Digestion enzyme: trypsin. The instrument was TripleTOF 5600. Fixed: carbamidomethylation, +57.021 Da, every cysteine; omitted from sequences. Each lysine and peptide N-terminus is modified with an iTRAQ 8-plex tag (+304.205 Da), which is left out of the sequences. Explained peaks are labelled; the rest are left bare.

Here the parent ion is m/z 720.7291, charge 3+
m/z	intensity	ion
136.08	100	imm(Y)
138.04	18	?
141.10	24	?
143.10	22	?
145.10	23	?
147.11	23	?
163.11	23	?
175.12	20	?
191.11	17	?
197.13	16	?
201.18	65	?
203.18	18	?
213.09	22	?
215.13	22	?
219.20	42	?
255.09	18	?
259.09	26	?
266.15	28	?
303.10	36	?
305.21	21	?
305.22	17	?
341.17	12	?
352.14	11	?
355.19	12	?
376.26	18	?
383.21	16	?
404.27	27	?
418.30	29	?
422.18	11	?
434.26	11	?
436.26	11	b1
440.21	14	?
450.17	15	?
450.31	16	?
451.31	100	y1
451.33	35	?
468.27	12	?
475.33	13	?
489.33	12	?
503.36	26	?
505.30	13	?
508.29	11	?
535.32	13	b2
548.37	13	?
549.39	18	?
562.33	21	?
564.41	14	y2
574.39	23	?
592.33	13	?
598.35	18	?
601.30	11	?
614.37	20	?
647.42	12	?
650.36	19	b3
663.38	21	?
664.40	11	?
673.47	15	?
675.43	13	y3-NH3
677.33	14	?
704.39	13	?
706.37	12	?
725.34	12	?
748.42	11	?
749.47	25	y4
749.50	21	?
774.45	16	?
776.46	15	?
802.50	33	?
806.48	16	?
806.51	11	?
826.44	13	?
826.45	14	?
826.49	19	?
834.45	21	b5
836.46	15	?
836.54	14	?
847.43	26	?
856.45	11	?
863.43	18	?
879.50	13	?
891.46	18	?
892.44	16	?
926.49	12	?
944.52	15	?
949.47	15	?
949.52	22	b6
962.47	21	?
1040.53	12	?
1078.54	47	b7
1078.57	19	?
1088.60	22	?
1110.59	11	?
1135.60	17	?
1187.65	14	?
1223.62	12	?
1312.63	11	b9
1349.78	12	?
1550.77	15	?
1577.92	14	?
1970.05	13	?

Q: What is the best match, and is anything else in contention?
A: MVDAIDEYAVGQLK (99%)